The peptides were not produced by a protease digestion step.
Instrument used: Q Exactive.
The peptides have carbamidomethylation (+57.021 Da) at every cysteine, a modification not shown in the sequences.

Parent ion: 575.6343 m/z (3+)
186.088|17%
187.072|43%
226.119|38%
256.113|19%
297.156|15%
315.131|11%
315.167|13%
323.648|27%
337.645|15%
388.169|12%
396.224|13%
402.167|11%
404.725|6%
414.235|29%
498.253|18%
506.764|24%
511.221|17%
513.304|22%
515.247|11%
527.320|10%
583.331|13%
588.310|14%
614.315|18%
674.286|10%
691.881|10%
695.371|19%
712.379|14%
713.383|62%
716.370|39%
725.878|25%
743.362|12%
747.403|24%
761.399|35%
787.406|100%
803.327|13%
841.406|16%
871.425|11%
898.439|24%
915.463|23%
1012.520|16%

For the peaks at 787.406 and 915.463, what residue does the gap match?
The residue mass of glutamine (Q) is 128.059, which matches the gap of 128.057.

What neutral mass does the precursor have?
1723.881 Da, where the mass equals 3 times (m/z − 1.00728).

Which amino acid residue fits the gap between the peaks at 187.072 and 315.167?
Observed difference: 128.095. Matching residue: lysine (K). Residue mass: 128.095.

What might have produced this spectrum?
DAKVVAEPQAQRVQEG
How sure: near certain, 99%

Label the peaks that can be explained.
187.072 b2, 226.119 int PQ, 297.156 b3-H2O, 315.131 y3-H2O, 315.167 b3, 396.224 b4-H2O, 414.235 b4, 498.253 y9-NH3(2+), 506.764 y9(2+), 513.304 b5, 588.310 y5, 695.371 b7-H2O, 713.383 b7, 716.370 y6, 761.399 y14-NH3(2+), 787.406 y7, 898.439 y8-NH3, 915.463 y8, 1012.520 y9

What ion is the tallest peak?
m/z 787.406 is y7: the last 7 residues (AQRVQEG), charge 1+.

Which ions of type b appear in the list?
b2, b3, b4, b5 and b7.

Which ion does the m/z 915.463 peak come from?
The peak at m/z 915.463 is assigned to y8, which represents the last 8 residues (QAQRVQEG), charge 1+.

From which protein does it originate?
La-related protein 4B (Larp4b, Q6A0A2, Mus musculus), residues 6 to 21.